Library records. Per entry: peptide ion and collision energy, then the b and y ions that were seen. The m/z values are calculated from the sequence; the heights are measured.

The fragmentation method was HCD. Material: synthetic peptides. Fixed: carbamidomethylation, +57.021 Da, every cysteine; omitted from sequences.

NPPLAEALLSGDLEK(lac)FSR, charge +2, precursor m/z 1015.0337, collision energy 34
175.119 (32) "y1"; 212.103 (26) "b2"; 262.151 (12) "y2"; 309.156 (35) "b3"
409.219 (15) "y3"; 422.240 (13) "b4"; 493.277 (9) "b5"; 609.336 (38) "y4"
622.320 (6) "b6"; 693.357 (4) "b7"; 738.378 (9) "y5"; 806.441 (7) "b8"
851.462 (82) "y6"; 958.012 (17) "y17(2+)"; 966.489 (14) "y7"; 1023.511 (43) "y8"
1110.543 (100) "y9"; 1223.627 (88) "y10"; 1336.711 (62) "y11"; 1407.748 (58) "y12"
1536.790 (41) "y13"; 1607.828 (43) "y14"; 1720.912 (17) "y15"; 1817.964 (45) "y16"

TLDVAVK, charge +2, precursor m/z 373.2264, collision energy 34
147.113 (100) "y1"; 215.139 (6) "b2"; 246.181 (5) "y2"; 317.218 (5) "y3"
416.287 (2) "y4"; 531.314 (7) "y5"; 644.398 (2) "y6"

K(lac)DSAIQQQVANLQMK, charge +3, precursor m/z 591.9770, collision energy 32
147.113 (18) "y1"; 278.153 (18) "y2"; 294.155 (7) "b5(2+)"; 316.150 (31) "b2"
358.185 (26) "b6(2+)"; 403.182 (21) "b3"; 406.212 (15) "y3"; 422.214 (17) "b7(2+)"
474.219 (67) "b4"; 486.243 (6) "b8(2+)"; 519.296 (13) "y4"; 535.777 (1) "b9(2+)"
587.304 (55) "b5"; 633.339 (29) "y5"; 686.374 (17) "y12(2+)"; 704.376 (100) "y6"
715.362 (29) "b6"; 803.444 (51) "y7"; 814.409 (20) "b14(2+)"; 843.421 (8) "b7"
931.503 (15) "y8"; 971.479 (7) "b8"; 1059.562 (4) "y9"; 1070.548 (1) "b9"
1141.585 (1) "b10"; 1187.620 (1) "y10"

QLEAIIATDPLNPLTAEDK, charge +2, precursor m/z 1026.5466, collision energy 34
147.113 (9) "y1"; 242.150 (39) "b2"; 262.140 (8) "y2"; 371.193 (32) "b3"
442.230 (50) "b4"; 462.219 (16) "y4"; 555.314 (22) "b5"; 563.267 (23) "y5"
668.398 (6) "b6"; 676.351 (5) "y6"; 773.404 (100) "y7"; 887.447 (23) "y8"
1097.584 (99) "y10"; 1212.611 (16) "y11"; 1313.658 (25) "y12"; 1384.695 (37) "y13"
1497.780 (28) "y14"; 1610.864 (8) "y15"

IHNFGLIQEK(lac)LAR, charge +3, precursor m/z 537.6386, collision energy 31
175.119 (40) "y1"; 246.156 (51) "y2"; 251.150 (23) "b2"; 280.182 (2) "y4(2+)"
341.687 (4) "b6(2+)"; 359.240 (39) "y3"; 365.193 (11) "b3"; 408.732 (4) "y6(2+)"
462.259 (1) "b8(2+)"; 512.262 (3) "b4"; 559.356 (30) "y4"; 569.283 (31) "b5"
682.367 (100) "b6"; 683.380 (37) "b11(2+)"; 688.399 (69) "y5"; 749.412 (1) "y12(2+)"
795.451 (14) "b7"; 816.457 (75) "y6"; 929.541 (2) "y7"; 1052.552 (5) "b9"
1099.647 (1) "y9"; 1252.668 (1) "b10"

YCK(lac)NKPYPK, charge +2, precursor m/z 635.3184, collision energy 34
147.113 (16) "y1"; 244.166 (100) "y2"; 407.229 (9) "y3"; 473.771 (6) "y7(2+)"
504.282 (30) "y4"; 632.377 (13) "y5"; 746.420 (22) "y6"; 946.536 (49) "y7"

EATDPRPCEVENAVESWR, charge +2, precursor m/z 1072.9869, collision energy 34
175.119 (5) "y1"; 361.198 (1) "y2"; 448.230 (4) "y3"; 577.273 (1) "y4"
670.315 (1) "b6"; 735.320 (1) "b13(2+)"; 738.333 (1) "y12(2+)"; 861.421 (2) "y7"
864.910 (100) "y14(2+)"; 990.464 (1) "y8"; 1089.532 (2) "y9"; 1218.575 (1) "y10"
1475.658 (8) "y12"

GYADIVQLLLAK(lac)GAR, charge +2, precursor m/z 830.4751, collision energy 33
175.119 (29) "y1"; 221.092 (31) "b2"; 292.129 (16) "b3"; 303.178 (17) "y3"
407.156 (35) "b4"; 503.294 (13) "y4"; 520.240 (18) "b5"; 574.331 (37) "y5"
687.415 (40) "y6"; 800.499 (58) "y7"; 913.583 (54) "y8"; 1041.641 (93) "y9"
1140.710 (100) "y10"; 1253.794 (12) "y11"; 1368.821 (20) "y12"

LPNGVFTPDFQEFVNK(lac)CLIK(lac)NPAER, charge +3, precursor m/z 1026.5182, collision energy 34
175.119 (84) "y1"; 211.144 (21) "b2"; 304.162 (13) "y2"; 375.199 (20) "y3"
382.208 (12) "b4"; 472.251 (45) "y4"; 586.294 (52) "y5"; 729.393 (17) "b7"
786.410 (68) "y6"; 899.495 (27) "y7"; 941.473 (100) "b9"; 1012.579 (21) "y8"
1088.541 (16) "b10"; 1345.642 (18) "b12"

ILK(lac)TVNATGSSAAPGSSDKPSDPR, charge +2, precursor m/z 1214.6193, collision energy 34
175.119 (10) "y1"; 272.172 (100) "y2"; 427.292 (7) "b3"; 528.339 (4) "b4"
571.283 (3) "y5"; 699.378 (7) "y6"; 1142.544 (8) "y11"

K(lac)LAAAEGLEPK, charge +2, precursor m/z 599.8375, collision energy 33
147.113 (63) "y1"; 244.166 (40) "y2"; 272.160 (3) "y5(2+)"; 314.207 (26) "b2"
372.200 (4) "y7(2+)"; 373.208 (6) "y3"; 385.245 (35) "b3"; 543.314 (11) "y5"
672.356 (13) "y6"; 713.383 (3) "b7"; 743.393 (25) "y7"; 814.430 (28) "y8"
885.468 (100) "y9"; 998.552 (21) "y10"

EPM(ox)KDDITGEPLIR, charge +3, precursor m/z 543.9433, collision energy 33
175.119 (19) "y1"; 227.103 (1) "b2"; 249.674 (24) "y4(2+)"; 288.203 (27) "y2"
393.229 (1) "y7(2+)"; 401.287 (10) "y3"; 498.340 (100) "y4"; 627.382 (8) "y5"
628.846 (1) "y11(2+)"; 684.404 (58) "y6"; 728.355 (1) "b13(2+)"; 732.287 (1) "b6"
785.452 (39) "y7"; 845.371 (1) "b7"; 898.536 (1) "y8"; 1128.589 (1) "y10"

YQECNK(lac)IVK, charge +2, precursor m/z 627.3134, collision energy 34
147.113 (92) "y1"; 246.181 (64) "y2"; 292.129 (100) "b2"; 359.265 (38) "y3"
421.172 (11) "b3"; 559.381 (33) "y4"; 673.424 (38) "y5"

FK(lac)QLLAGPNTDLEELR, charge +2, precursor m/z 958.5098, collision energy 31
175.119 (55) "y1"; 288.203 (10) "y2"; 348.192 (59) "b2"; 417.246 (2) "y3"
464.269 (1) "b8(2+)"; 476.250 (65) "b3"; 546.288 (3) "y4"; 589.334 (34) "b4"
659.372 (20) "y5"; 664.346 (6) "y12(2+)"; 702.419 (17) "b5"; 773.456 (1) "b6"
774.399 (11) "y6"; 871.454 (1) "b15(2+)"; 989.490 (2) "y8"; 1086.543 (32) "y9"
1142.620 (3) "b10"; 1143.564 (100) "y10"; 1214.601 (46) "y11"; 1257.647 (5) "b11"
1327.685 (43) "y12"; 1370.731 (1) "b12"; 1440.769 (23) "y13"; 1568.828 (23) "y14"